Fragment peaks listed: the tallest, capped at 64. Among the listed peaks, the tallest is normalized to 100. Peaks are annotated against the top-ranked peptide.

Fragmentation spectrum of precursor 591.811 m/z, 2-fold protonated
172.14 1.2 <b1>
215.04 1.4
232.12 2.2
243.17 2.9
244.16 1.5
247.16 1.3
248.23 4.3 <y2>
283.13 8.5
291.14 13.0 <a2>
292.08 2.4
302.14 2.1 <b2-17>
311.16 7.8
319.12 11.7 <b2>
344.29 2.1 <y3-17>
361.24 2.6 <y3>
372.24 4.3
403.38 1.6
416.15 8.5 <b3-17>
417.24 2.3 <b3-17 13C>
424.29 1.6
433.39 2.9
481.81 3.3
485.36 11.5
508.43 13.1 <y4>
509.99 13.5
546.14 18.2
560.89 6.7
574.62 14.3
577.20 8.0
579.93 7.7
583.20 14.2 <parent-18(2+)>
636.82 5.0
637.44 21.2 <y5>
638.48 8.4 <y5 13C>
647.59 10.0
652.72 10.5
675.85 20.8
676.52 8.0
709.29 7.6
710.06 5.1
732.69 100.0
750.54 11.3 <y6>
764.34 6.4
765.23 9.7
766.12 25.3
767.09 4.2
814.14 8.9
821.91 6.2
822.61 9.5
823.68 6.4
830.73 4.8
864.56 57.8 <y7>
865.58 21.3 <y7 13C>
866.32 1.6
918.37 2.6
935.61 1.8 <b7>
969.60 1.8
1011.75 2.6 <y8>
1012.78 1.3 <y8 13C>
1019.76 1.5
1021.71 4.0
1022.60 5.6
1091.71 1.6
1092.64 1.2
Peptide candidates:
1. (cam)-NFNIEFITK (moderate)
Observed mass: 1181.607 Da

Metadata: The sample material stems from Staphylococcus aureus subsp. aureus str. Newman. The sample: strain: Newman; material: cells; medium: chemically defined medium without methionine; treatment: methionine addition after methionine deprivation; dose: 10 mM methionine. Protease for the digest: trypsin. The fragment scans are low resolution (about ±0.5 m/z).